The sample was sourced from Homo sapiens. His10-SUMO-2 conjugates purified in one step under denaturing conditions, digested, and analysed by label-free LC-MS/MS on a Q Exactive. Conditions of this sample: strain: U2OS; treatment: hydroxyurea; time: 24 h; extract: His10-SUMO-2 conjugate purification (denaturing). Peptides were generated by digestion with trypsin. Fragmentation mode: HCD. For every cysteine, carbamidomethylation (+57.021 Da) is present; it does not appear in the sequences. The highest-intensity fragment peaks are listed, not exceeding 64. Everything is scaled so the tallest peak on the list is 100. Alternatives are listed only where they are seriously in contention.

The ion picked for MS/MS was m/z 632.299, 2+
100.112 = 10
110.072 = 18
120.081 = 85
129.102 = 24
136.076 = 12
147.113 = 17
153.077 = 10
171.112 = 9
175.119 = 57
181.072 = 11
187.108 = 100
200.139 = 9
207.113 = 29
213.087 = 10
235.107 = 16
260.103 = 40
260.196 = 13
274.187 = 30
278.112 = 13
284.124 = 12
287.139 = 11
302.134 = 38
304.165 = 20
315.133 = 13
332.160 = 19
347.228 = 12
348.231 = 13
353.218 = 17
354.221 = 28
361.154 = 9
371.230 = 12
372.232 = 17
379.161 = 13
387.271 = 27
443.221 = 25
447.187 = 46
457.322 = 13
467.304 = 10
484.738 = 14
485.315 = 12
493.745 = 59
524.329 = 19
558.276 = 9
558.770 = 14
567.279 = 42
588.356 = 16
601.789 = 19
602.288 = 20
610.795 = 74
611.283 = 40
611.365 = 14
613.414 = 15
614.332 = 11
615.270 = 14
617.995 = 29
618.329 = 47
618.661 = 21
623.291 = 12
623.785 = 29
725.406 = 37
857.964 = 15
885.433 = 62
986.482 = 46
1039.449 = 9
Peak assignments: 120.081: Imm-F | 885.433: y7 | 493.745: y8^2+ | 175.119: y1 | 986.482: y8 | 567.279: y9^2+ | 260.103: b2-18 | 725.406: y6 | 274.187: y2 | 623.785: precursor-17^2+ | 387.271: y3 | 443.221: y7^2+ | 524.329: y4 | 110.072: Imm-H | 484.738: y8-18^2+ | 558.770: y9-17^2+ | 611.365: y5 | 379.161: b3 | 278.112: b2 | 623.291: precursor-18^2+ | 361.154: b3-18 | 558.276: y9-18^2+
Peptide call: (carb)-SFTCNSHLVR (confidence 0.99)
Molecular formula: C52H82N18O17S
Calculated monoisotopic mass: 1262.5826 Da
Intensity explained: 43%
Protein: Zinc finger protein 202 (ZNF202, O95125)
Location: 405-414
Species: Homo sapiens
Stretches of unproven order: none